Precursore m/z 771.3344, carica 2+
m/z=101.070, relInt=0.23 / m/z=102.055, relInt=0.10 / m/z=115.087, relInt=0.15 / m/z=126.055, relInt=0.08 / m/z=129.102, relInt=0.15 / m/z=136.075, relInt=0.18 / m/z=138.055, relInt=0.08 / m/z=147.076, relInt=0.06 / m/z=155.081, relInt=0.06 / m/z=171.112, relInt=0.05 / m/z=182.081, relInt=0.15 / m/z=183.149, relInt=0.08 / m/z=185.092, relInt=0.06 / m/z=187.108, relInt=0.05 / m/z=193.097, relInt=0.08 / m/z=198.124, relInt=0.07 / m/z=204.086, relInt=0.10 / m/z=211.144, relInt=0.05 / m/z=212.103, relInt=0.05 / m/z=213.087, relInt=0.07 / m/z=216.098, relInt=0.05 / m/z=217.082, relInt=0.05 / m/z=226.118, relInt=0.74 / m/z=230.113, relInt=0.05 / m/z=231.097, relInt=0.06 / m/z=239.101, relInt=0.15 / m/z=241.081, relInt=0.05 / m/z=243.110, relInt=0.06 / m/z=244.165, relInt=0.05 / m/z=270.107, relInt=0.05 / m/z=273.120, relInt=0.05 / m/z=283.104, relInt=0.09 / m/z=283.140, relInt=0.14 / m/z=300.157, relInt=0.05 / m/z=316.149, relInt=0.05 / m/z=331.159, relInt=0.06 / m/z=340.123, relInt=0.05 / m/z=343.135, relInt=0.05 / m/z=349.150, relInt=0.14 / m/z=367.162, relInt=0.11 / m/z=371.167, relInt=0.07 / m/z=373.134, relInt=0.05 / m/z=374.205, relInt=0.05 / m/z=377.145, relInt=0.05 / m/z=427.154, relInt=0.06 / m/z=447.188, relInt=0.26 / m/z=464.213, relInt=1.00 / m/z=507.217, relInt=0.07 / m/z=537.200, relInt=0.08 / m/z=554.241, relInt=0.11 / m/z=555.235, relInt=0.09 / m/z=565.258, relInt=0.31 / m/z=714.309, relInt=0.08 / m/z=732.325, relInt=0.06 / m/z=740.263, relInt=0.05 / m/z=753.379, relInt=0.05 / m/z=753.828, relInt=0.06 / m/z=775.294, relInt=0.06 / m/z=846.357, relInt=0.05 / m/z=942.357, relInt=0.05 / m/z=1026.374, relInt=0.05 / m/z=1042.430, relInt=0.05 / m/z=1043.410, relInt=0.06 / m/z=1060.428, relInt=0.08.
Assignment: GNQGSQGYGQTPQGY (0.90)
Formula: C64H92N20O25
Mass error: -0.0 ppm
Explained intensity: 47%
Observed mass: 1540.654 Da
Order not shown by the fragments: G1-Q10
Ion assignments:
- y4, 464.213
- y5, 565.258
- y4-NH3, 447.188
- immonium Q, 101.070
- immonium Y, 136.075
- y1, 182.081
- y2, 239.101
- PQG internal, 283.140
- y3-H2O, 349.150
- b6-H2O, 554.241
- y3, 367.162
- b3-NH3, 283.104
- b11-H2O, 1060.428
- b8-NH3, 775.294
- y7-H2O, 732.325
- b5-NH3, 427.154
- b4-NH3, 340.123
- QGS internal, 273.120

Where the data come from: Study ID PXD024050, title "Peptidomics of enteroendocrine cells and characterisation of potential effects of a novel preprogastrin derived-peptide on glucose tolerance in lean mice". Sample from Mus musculus. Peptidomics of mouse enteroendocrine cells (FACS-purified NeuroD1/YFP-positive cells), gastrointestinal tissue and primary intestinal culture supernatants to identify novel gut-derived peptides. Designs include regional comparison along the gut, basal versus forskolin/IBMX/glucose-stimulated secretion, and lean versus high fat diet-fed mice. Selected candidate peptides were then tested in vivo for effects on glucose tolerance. FACS-sorted cells or tissue homogenised in 6 M guanidine HCl, 80% acetonitrile precipitation, HLB µElution SPE, reduction and alkylation; nano-flow LC-MS/MS on Q Exactive Plus, data-dependent acquisition, PEAKS identification. Protease: none.